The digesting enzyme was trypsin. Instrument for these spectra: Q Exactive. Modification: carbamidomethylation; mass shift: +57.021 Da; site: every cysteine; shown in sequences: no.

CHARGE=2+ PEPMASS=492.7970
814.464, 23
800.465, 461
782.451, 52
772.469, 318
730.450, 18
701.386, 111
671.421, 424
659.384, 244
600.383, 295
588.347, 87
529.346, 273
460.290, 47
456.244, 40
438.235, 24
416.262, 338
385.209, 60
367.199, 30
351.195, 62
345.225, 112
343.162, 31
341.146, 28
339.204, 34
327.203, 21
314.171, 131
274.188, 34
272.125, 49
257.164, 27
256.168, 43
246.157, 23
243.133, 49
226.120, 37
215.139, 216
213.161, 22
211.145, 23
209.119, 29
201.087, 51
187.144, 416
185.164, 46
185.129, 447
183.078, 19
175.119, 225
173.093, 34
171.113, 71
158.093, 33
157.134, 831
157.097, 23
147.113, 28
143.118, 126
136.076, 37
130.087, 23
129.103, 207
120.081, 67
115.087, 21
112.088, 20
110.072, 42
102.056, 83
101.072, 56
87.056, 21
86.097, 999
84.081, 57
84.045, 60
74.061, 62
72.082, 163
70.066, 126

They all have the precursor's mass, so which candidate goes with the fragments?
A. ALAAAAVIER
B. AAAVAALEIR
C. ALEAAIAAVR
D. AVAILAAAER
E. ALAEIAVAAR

Option: C; peptide: ALEAAIAAVR. b and y ion matches: 5 for A, 1 for B, 12 for C, 3 for D and 8 for E.

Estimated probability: 0.99
Fragment assignments: 72.082 Imm-V; 84.045 Imm-E-H2O; 86.097 Imm-L/I; 102.056 Imm-E; 112.088 Imm-R-NH3; 143.118 internal-AV-CO; 157.134 a2; 158.093 y1-NH3; 171.113 internal-AV; 173.093 internal-EA-CO; 175.119 y1; 183.078 internal-EA-H2O; 185.129 b2; 201.087 internal-EA; 215.139 internal-LE-CO; 243.133 internal-LE; 256.168 internal-AAI; 257.164 y2-NH3; 272.125 internal-EAA; 274.188 y2; 314.171 b3; 327.203 internal-AAIA; 345.225 y3; 367.199 b4-H2O; 385.209 b4; 416.262 y4; 438.235 b5-H2O; 456.244 b5; 529.346 y5; 600.383 y6; 671.421 y7; 782.451 y8-H2O; 800.465 y8